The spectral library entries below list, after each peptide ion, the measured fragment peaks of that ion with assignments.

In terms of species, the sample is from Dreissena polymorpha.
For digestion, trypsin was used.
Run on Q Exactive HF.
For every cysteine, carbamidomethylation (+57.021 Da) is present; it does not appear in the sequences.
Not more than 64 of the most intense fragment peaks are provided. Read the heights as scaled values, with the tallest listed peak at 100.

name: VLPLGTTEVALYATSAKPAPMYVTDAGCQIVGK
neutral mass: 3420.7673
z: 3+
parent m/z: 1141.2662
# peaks
268.166; 20 (internal PLG)
303.203; 25 (y3)
310.213; 15 (b3)
351.202; 15
367.233; 5
369.212; 13 (internal PLGT)
395.202; 11
416.284; 12 (y4)
581.296; 10
599.303; 15 (internal PLGTTE)
670.377; 6
680.356; 12
698.371; 23
751.399; 10
761.395; 16 (y7)
769.416; 20
769.866; 6 (y14²⁺)
770.399; 11
832.432; 47 (y8)
853.911; 6 (y16²⁺)
864.485; 9
882.498; 20
917.962; 10 (y17²⁺)
947.456; 17 (y9)
1032.430; 15
1045.554; 12
1048.510; 36 (y10)
1064.860; 5
1070.873; 14
1083.036; 11 (y21²⁺)
1116.600; 6
1117.582; 6
1133.475; 17
1147.579; 21 (y11)
1148.563; 6
1155.566; 10 (y22-H2O²⁺)
1164.563; 15 (y22²⁺)
1165.080; 20
1202.573; 6
1217.605; 5
1221.109; 6 (y23²⁺)
1221.613; 11 (y23²⁺+i)
1256.623; 15 (y24²⁺)
1264.513; 22
1274.625; 5
1306.670; 9
1310.631; 14 (y12)
1371.685; 6
1374.660; 12
1375.675; 12
1377.592; 26
1421.203; 6 (y27²⁺)
1421.689; 12
1472.218; 5
1476.661; 11
1500.244; 13 (y29²⁺)
1503.737; 5 (b29²⁺)
1518.693; 5
1538.731; 42 (y14)
1605.301; 15 (y31²⁺)
1706.823; 100 (y16)
1834.931; 9 (y17)
1835.909; 5
2165.070; 6 (y21)
Confidence in the match: 99%

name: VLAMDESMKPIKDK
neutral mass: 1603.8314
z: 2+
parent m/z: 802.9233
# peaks
126.054; 11
127.086; 6
129.102; 48 (y1-H2O)
130.086; 5 (y1-NH3)
136.076; 5
138.055; 17
147.112; 15 (y1)
159.092; 6
168.065; 5
175.089; 6 (internal AM-CO)
175.118; 4
183.148; 4 (internal PI-CO)
185.129; 4 (internal LA)
185.165; 100 (a2)
203.085; 4 (internal AM)
204.087; 15
211.143; 5 (internal PI)
213.160; 100 (b2)
244.129; 5 (y2-H2O)
245.078; 4 (internal DE)
247.075; 4 (internal MD)
260.142; 5 (internal MK)
262.139; 36 (y2)
284.197; 60 (b3)
285.195; 4
318.111; 19 (internal AMD)
332.109; 6 (internal DES)
339.239; 19 (internal KPI)
372.224; 3 (y3-H2O)
376.116; 4 (internal MDE)
381.223; 4
390.234; 20 (y3)
415.238; 4 (b4)
431.195; 3 (internal LAMD)
445.139; 5
454.268; 4 (internal PIKD)
463.146; 4 (internal MDES)
467.336; 3 (internal KPIK)
484.261; 4
506.747; 5
538.289; 4 (y9²⁺)
582.359; 12 (y5-H2O)
600.372; 71 (y5)
631.321; 4
647.218; 4
661.324; 13 (y11²⁺)
680.368; 3
687.839; 5 (y12-H2O²⁺)
696.846; 32 (y12²⁺)
728.332; 4 (b7-H2O)
728.466; 18 (y6)
753.386; 7 (y13²⁺)
798.326; 6
859.506; 12 (y7)
908.393; 4
946.536; 29 (y8)
1075.584; 19 (y9)
1131.578; 4
1190.611; 35 (y10)
1246.574; 4
1298.573; 13
1321.656; 25 (y11)
1374.694; 4 (y12-H2O)
1392.689; 46 (y12)
Confidence in the match: 99%

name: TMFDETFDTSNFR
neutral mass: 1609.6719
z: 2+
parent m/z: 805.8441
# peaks
120.081; 67 (immonium F)
129.102; 23
136.076; 21
147.112; 5
157.097; 100
175.119; 27 (y1)
183.149; 19
185.092; 5
199.181; 9
201.123; 4
205.100; 90 (a2)
211.144; 9
213.086; 4
217.098; 5
227.175; 5
232.141; 5
233.095; 50 (b2)
235.108; 10 (internal FD-CO)
242.150; 5
245.073; 4
245.095; 11
246.126; 9
251.121; 4
263.103; 22 (internal FD)
274.122; 14
322.188; 5 (y2)
328.112; 10
346.129; 8
392.144; 10 (internal FDE)
402.181; 4
419.201; 4 (y3-NH3)
436.231; 4 (y3)
461.222; 4
475.181; 4
509.747; 4
523.262; 13 (y4)
583.271; 4
607.304; 3
611.321; 4
624.311; 59 (y5)
628.338; 13
739.336; 39 (y6)
798.441; 21
869.378; 5 (y7-NH3)
886.405; 43 (y7)
893.445; 12
897.515; 11
921.439; 25
968.552; 15
983.489; 10
987.453; 47 (y8)
1039.597; 15
1040.586; 10
1073.529; 5
1096.565; 4
1098.477; 14 (y9-H2O)
1101.539; 9
1116.498; 40 (y9)
1165.526; 4
1213.525; 4
1231.519; 43 (y10)
1249.720; 11
1360.581; 4 (y11-H2O)
1378.591; 50 (y11)
Confidence in the match: 99%

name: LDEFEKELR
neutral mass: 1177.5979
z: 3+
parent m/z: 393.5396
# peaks
84.045; 5 (immonium E-H2O)
84.081; 9 (immonium K-NH3)
86.097; 100 (immonium L/I)
88.040; 3 (immonium D)
102.055; 10 (immonium E)
112.087; 1 (immonium R-NH3)
114.438; 1
120.081; 41 (immonium F)
129.102; 20
130.086; 1
136.076; 2
141.065; 2
145.097; 1
147.113; 2
149.023; 6
157.133; 3
158.092; 3 (y1-NH3)
159.076; 4
175.119; 21 (y1)
181.061; 9
183.112; 6
186.091; 1
187.072; 2
199.072; 5
199.181; 2
201.124; 6 (a2)
217.082; 23 (internal DE-CO)
229.117; 2 (b2)
231.113; 5
240.135; 5 (internal EK-H2O)
245.076; 27 (internal DE)
249.123; 14 (internal EF-CO)
258.144; 1 (internal EK)
259.106; 2 (internal EF-H2O)
264.660; 2 (y4-NH3²⁺)
271.176; 2 (y2-NH3)
273.174; 2 (y4²⁺)
277.118; 9 (internal EF)
283.144; 1
288.203; 29 (y2)
322.186; 1
328.691; 7 (y5-H2O²⁺)
337.694; 2 (y5²⁺)
346.244; 1
399.233; 1 (y3-H2O)
411.230; 17 (y6²⁺)
417.246; 19 (y3)
445.317; 1
466.746; 10 (y7-H2O²⁺)
467.242; 6 (y7-NH3²⁺)
475.748; 5 (y7²⁺)
485.248; 4
494.258; 2
524.259; 2 (y8-H2O²⁺)
528.320; 2
533.264; 13 (y8²⁺)
545.340; 27 (y4)
598.333; 2
645.289; 1
656.369; 5 (y5-H2O)
657.356; 2 (y5-NH3)
674.382; 28 (y5)
821.451; 19 (y6)
Confidence in the match: 99%

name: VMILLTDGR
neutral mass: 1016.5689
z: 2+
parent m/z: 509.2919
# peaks
72.081; 36 (immonium V)
81.780; 2
84.045; 2
84.081; 7
86.097; 60 (immonium L/I)
104.053; 9 (immonium M)
110.072; 3
110.097; 3
120.072; 3
120.081; 50
129.102; 10
130.086; 2
136.076; 2
143.081; 2
143.118; 2
147.112; 6
155.118; 71
158.092; 3 (y1-NH3)
165.102; 6
171.113; 2
175.119; 12 (y1)
178.053; 2
183.149; 3
187.144; 2
199.180; 21 (internal IL-CO)
201.124; 2
203.121; 100 (a2)
210.025; 16
212.021; 9
214.089; 2
215.115; 3 (y2-NH3)
217.136; 11 (internal MI-CO)
219.149; 12
227.176; 15 (internal IL)
231.116; 78 (b2)
232.141; 68 (y2)
245.131; 3 (internal MI)
276.135; 3
299.176; 3
344.201; 14 (b3)
347.167; 8 (y3)
358.215; 3 (internal MIL)
431.191; 2 (y4-NH3)
448.213; 25 (y4)
544.274; 2 (y5-NH3)
561.299; 57 (y5)
674.383; 70 (y6)
787.314; 3
787.468; 64 (y7)
855.504; 2
918.502; 10 (y8)
Confidence in the match: 99%